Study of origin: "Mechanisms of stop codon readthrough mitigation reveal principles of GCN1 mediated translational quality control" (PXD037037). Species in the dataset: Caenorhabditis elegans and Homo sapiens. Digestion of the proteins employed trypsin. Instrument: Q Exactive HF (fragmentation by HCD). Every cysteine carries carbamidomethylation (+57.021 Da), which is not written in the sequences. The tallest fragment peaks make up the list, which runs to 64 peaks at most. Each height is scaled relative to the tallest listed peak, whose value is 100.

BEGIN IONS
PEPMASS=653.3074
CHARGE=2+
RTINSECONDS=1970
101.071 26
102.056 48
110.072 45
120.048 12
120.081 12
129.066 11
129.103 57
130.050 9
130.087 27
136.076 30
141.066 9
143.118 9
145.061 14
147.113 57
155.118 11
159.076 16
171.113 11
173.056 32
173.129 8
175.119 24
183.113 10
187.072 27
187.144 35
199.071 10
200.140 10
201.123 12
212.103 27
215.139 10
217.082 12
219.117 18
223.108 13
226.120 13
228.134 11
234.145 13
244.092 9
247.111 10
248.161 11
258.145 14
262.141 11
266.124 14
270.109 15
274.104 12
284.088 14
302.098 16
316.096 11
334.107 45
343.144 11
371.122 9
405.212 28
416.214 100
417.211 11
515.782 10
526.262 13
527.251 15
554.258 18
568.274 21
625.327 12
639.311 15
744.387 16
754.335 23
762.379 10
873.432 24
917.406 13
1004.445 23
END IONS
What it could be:
1. GEM(+15.99)VETVQPGDK, 99%
Chemical formula: C53H88N14O22S; Monoisotopic mass: 1304.5918 Da; Precursor mass error: +6.4 ppm; Explained intensity: 42%; Bond coverage: 7 of 11; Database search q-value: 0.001; Protein: DNA replication licensing factor mcm-6 (mcm-6, P34647); Residues: 229-240; Taxon: Caenorhabditis elegans; Residues whose order the peaks leave open: G1-E2, T6-Q8, P9-G10
Annotated peaks:
m/z 101.071: immonium Q
m/z 102.056: immonium E
m/z 129.103: y1-18
m/z 130.087: y1-17
m/z 147.113: y1
m/z 159.076: a2
m/z 187.072: b2
m/z 262.141: y2
m/z 270.109: b3-64
m/z 316.096: b3-18
m/z 334.107: b3
m/z 416.214: y4
m/z 526.262: y5-18
m/z 527.251: y5-17
m/z 625.327: y6-18
m/z 744.387: y7
m/z 873.432: y8
Probably co-isolated: DGESYDAYGNSK (2+, m/z 653.27): b2 173.056, y2 234.145, b3 302.098, y4 405.212, y5 568.274, y6 639.311, y7 754.335, y8 917.406